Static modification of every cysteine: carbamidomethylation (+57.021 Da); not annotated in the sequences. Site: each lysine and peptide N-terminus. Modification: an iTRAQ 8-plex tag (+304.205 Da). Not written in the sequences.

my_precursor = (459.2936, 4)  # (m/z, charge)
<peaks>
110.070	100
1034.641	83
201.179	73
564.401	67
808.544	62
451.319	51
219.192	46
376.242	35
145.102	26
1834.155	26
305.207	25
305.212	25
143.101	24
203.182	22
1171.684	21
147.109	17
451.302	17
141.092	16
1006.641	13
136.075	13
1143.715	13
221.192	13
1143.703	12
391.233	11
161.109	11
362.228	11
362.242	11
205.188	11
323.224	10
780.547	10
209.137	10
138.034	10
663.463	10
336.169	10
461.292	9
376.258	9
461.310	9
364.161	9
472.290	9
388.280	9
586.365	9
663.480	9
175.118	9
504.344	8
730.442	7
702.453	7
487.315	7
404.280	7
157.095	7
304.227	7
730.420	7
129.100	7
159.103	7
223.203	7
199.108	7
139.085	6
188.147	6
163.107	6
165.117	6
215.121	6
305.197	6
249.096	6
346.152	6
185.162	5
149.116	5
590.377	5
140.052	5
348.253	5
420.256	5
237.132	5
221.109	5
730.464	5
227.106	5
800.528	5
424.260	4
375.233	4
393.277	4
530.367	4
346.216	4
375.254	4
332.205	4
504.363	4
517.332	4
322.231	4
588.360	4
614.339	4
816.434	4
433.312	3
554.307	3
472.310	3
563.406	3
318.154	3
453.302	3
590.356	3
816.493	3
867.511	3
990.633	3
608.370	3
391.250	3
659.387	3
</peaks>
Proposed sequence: AKPEHVIK
Estimated confidence: firm, 99%
Modified residues: only the fixed ones
Calculated mass: 1833.1604 Da
Precursor mass error: -8.2 ppm
Intensity explained: 44%
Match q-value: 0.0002
Source protein: soluble epoxide hydrolase (Ahy_B06g081002, A0A444YJP7)
Location: 525-532
Taxon: Arachis hypogaea
Precursor neutral mass: 1833.145 Da
Order not shown by the fragments: none
Explained peaks:
110.070  immonium H
305.212  cleaved tag
346.152  internal-PEH-H2O
348.253  a1
364.161  internal-PEH
376.242  b1
391.233  b5+++
424.260  b6+++
451.319  y1
453.302  b3++
564.401  y2
586.365  b5++
663.463  y3
780.547  a2
800.528  y4
808.544  b2
1006.641  a4
1034.641  b4
1143.703  a5
1171.684  b5
1834.155  p

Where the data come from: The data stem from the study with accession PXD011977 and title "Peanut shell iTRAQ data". The sample was prepared from Arachis hypogaea. The sample: run type: fraction series; material: shell; extract: high-pH reversed-phase peptide fraction; itraq channels: mixed treatment conditions. enzyme=trypsin. Instrument for these spectra: TripleTOF 5600.